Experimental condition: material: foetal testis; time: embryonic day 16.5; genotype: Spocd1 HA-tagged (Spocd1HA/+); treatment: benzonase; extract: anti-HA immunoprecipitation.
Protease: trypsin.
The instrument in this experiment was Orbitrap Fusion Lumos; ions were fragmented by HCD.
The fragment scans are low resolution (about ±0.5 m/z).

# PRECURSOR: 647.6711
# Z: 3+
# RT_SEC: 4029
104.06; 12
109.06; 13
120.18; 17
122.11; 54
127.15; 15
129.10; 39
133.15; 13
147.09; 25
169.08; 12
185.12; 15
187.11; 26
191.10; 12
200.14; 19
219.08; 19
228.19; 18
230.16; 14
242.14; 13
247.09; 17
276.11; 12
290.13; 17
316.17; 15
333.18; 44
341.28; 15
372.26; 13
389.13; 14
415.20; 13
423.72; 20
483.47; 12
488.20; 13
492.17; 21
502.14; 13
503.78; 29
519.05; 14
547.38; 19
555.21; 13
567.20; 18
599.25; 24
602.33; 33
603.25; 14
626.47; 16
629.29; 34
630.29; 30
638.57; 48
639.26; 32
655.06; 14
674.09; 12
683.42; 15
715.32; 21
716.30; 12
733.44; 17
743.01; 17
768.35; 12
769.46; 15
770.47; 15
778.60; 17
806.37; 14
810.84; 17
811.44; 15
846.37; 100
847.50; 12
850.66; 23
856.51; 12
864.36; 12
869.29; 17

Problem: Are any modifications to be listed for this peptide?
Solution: Nope.

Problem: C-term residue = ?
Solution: K = lysine.

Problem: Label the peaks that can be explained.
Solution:
y1	147.09
y2	276.11
y7	806.37
y10 2+	547.38
y13 2+	743.01
y15 2+	856.51
b2	230.16
b9 2+	503.78
b14 2+	769.46
y1-H2O	129.10
a3	316.17
b12 2+ or b6-H2O	683.42
immonium M	104.06
immonium F	120.18

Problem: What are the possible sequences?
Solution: TKNILMFTGETEATKEK
P(correct): 98%